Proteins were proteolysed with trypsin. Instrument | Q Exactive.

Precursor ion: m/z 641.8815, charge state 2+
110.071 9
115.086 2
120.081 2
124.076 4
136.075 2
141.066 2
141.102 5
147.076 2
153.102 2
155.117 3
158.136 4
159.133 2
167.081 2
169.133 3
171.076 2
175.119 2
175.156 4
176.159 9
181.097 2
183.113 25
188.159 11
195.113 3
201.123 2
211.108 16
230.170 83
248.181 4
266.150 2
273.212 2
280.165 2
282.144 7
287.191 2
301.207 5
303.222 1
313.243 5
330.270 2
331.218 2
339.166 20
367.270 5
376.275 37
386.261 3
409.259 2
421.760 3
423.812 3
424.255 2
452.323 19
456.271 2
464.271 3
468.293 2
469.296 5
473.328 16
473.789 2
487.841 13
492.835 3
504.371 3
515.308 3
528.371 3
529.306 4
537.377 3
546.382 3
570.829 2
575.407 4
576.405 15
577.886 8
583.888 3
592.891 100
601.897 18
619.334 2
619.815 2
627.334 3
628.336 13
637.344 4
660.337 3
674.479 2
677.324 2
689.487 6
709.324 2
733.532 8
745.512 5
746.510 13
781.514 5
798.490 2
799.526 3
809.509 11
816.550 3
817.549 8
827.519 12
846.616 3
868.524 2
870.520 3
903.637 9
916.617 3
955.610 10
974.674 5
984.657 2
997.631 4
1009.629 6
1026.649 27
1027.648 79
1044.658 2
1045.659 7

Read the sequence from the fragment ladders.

The neutral mass of the precursor (m/z 641.8815, 2+) is 1281.748 Da.

y series, C-terminal residue first, counted from water plus a proton (19.018):
y1 376.275: +357.257 = K(+229.16)
y2 733.532: +357.257 = K(+229.16)
y3 846.616: +113.084 = L/I
y4 903.637: +57.021 = G
y5 974.674: +71.037 = A
Interval from the last y ion to the full peptide (MH+): 308.08 = a gap, left open

The steps fix <gap 308.08>AGLK(tmt)K(tmt), where a mass stands for residues that they leave open. Leu and Ile weigh the same, so both are written L.

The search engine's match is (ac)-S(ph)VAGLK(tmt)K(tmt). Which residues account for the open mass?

308.08 = (ac)-S(ph)V (calculated 308.077)
The whole peptide comes to 1281.746 Da, against 1281.748 measured.

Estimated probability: 99%
Fragment assignments: 211.108: b2-98, 230.170: tag ion, 282.144: b3-98, 339.166: b4-98, 376.275: y1, 452.323: y4^2, 487.841: y5^2, 528.371: GLK(tmt) internal, 537.377: y6^2, 592.891: prec-98^2, 733.532: y2, 809.509: b6-98, 846.616: y3, 903.637: y4, 974.674: y5